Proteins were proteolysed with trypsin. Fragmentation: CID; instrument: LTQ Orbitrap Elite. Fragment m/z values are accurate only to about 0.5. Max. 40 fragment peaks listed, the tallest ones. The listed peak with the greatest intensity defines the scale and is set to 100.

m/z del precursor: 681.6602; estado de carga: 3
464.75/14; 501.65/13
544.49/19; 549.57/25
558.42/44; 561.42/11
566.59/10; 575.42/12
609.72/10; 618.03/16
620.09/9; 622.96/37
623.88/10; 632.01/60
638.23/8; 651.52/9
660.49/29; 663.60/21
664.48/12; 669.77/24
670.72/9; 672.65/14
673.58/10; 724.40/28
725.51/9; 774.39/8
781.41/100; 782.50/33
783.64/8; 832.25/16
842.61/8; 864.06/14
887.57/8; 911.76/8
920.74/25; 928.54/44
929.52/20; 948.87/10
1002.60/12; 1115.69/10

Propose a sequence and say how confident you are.
NTERDTGIDLFGYDELGK [very high, 99%]

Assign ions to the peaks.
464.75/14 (none); 501.65/13 (none)
544.49/19 (none); 549.57/25 (b10-H2O++)
558.42/44 (b10++); 561.42/11 (y5)
566.59/10 (none); 575.42/12 (none)
609.72/10 (none); 618.03/16 (none)
620.09/9 (none); 622.96/37 (b11-H2O++)
623.88/10 (none); 632.01/60 (b11++)
638.23/8 (none); 651.52/9 (b12-H2O++)
660.49/29 (b12++); 663.60/21 (none)
664.48/12 (none); 669.77/24 (none)
670.72/9 (none); 672.65/14 (none)
673.58/10 (none); 724.40/28 (y6)
725.51/9 (y6 M+1); 774.39/8 (b7)
781.41/100 (y7); 782.50/33 (y7 M+1)
783.64/8 (none); 832.25/16 (none)
842.61/8 (none); 864.06/14 (b15++)
887.57/8 (b8); 911.76/8 (none)
920.74/25 (b16++); 928.54/44 (y8)
929.52/20 (y8 M+1); 948.87/10 (none)
1002.60/12 (b9); 1115.69/10 (b10)

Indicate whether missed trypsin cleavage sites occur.
Cleavage did not occur after R4; the total is 1.

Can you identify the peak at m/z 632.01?
m/z 632.01, ion b11++, the first 11 residues (NTERDTGIDLF), charge 2+.